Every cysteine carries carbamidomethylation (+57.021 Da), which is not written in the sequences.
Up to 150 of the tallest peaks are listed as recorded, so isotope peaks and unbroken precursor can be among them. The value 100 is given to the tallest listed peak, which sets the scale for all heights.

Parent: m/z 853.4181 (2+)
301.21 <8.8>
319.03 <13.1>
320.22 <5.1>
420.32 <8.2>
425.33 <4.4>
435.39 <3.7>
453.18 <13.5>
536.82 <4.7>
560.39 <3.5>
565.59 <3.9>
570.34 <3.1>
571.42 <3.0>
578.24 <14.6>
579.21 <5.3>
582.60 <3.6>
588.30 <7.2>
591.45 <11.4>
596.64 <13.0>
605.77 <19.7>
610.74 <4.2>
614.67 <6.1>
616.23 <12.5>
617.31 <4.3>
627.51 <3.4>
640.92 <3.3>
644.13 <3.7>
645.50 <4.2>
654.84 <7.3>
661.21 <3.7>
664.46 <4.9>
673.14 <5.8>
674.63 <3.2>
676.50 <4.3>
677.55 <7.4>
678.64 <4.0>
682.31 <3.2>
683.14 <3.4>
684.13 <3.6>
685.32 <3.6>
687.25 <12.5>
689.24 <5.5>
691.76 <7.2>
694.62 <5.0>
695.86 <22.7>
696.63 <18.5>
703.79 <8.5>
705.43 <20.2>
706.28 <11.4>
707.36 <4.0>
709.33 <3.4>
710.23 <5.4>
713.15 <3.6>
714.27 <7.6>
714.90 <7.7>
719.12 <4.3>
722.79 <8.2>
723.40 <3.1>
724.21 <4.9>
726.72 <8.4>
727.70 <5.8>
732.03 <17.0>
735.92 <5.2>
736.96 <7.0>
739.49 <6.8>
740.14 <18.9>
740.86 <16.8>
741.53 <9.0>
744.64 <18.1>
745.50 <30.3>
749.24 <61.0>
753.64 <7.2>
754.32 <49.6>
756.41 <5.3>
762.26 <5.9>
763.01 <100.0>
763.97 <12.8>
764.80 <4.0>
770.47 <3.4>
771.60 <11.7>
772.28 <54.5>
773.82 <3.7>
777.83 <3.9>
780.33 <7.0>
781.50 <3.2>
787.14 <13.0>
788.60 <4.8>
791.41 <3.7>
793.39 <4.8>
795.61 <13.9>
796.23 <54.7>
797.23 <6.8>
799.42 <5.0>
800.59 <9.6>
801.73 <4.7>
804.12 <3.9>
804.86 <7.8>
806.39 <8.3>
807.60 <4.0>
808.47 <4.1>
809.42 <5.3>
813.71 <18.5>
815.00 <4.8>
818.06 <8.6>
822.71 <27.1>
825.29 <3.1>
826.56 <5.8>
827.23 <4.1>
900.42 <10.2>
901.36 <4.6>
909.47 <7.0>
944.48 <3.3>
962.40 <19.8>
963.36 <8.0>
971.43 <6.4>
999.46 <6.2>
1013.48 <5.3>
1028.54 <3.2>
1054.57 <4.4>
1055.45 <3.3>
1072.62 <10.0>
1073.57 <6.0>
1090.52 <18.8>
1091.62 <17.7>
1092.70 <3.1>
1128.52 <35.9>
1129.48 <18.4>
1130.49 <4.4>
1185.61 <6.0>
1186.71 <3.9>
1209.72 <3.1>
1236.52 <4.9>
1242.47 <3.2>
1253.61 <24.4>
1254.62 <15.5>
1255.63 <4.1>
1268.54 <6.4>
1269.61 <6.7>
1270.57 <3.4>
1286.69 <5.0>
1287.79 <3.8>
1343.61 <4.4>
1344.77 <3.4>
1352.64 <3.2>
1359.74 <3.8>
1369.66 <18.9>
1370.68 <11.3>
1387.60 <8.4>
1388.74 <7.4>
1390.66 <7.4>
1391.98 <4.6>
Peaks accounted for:
mz,ion
319.03,y2+ +HY
578.24,y5+ +GTT
806.39,y7+ +VE
962.40,y8+ +R
1090.52,y9+ +K
1253.61,y10+ +Y
1390.66,y11+ +H
695.86,y11++
745.50,y12++ +V
796.23,y13++ +T
453.18,b4+
616.23,b5+ +Y
900.42,b7+ +KR
999.46,b8+ +V
1128.52,b9+ +E
1185.61,b10+ +G
1286.69,b11+ +T
1387.60,b12+ +T
763.01,b13++ +H
689.24,y6-H2O+
944.48,y8-H2O+
1269.61,b11-NH3+
1369.66,b12-H2O+
588.30,a5+
579.21,y5+ isotope
617.31,b5+ isotope
901.36,b7+ isotope
963.36,y8+ isotope
1129.48,b9+ isotope
1186.71,b10+ isotope
1254.62,y10+ isotope
1270.57,b11-NH3+ isotope
1287.79,b11+ isotope
1388.74,b12+ isotope
Best match: DTVHYKRVEGTTHY
How sure: 99%
Mods: none; Elemental formula: C75H112N22O24; Monoisotopic mass: 1704.8220 Da; Error: -0.2 ppm; Cleavages seen: 13 of 13; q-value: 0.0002; Protein's organism: Schizosaccharomyces pombe; Measured neutral mass: 1704.822 Da; Order not shown by the fragments: none

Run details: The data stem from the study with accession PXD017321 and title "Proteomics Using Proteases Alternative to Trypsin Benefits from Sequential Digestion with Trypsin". The sample was sourced from Schizosaccharomyces pombe OY26. Sample details: strain: oy26; material: whole cell lysate; extract: in-gel digest with AspN. Enzymatic digestion was performed using Asp-N. Which instrument and fragmentation? LTQ Orbitrap Elite and CID. Fragments were measured at unit resolution, so match them within 0.5 m/z.